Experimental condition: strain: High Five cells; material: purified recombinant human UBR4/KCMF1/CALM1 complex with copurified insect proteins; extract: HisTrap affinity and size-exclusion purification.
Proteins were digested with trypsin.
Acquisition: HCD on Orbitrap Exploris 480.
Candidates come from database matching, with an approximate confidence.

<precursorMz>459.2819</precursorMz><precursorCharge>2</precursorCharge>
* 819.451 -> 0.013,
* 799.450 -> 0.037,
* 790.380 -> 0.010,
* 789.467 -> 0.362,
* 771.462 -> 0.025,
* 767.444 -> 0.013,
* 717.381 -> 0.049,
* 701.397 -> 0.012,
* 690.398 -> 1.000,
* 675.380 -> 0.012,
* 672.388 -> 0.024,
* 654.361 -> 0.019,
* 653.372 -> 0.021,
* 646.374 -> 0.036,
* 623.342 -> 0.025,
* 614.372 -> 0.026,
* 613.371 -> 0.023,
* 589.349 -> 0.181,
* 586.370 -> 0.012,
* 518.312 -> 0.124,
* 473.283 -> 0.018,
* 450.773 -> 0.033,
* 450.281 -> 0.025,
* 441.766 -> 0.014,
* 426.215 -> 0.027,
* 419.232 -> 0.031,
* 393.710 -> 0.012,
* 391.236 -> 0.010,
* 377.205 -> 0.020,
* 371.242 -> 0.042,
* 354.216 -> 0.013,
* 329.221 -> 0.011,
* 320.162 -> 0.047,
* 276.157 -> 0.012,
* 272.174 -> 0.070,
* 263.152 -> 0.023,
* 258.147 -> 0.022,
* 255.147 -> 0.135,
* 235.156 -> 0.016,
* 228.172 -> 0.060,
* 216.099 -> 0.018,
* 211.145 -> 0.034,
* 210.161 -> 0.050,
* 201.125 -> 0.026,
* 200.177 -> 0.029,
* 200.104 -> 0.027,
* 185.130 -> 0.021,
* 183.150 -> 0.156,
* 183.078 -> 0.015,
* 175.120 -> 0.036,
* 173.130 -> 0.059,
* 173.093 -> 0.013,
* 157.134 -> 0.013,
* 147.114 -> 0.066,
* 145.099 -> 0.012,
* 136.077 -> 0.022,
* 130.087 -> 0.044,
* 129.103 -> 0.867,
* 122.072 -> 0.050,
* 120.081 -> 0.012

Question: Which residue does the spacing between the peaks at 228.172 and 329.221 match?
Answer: The gap is 101.049, which matches threonine (T), residue mass 101.048.

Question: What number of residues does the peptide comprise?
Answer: 8 residues.

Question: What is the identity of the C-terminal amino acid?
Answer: Arginine, i.e. R.

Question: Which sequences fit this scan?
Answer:
* KVTAFVPR (0.99)

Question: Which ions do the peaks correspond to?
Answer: 175.120 y1, 272.174 y2, 371.242 y3, 518.312 y4, 589.349 y5, 690.398 y6, 789.467 y7, 228.172 b2, 329.221 b3, 255.147 y2-NH3, 354.216 y3-NH3, 672.388 y6-H2O, 771.462 y7-H2O, 210.161 b2-H2O, 211.145 b2-NH3, 200.177 a2, 450.281 precursor-H2O 2+, 450.773 precursor-NH3 2+, 145.099 int. TA-CO, 173.093 int. TA, 173.130 int. VT-CO, 201.125 int. VT, 320.162 int. TAF, 419.232 int. VTAF, 120.081 Imm-F

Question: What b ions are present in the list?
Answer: b2 and b3.

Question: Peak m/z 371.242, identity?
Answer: Assignment for m/z 371.242: y3, i.e. the last 3 residues (VPR), charge 1+.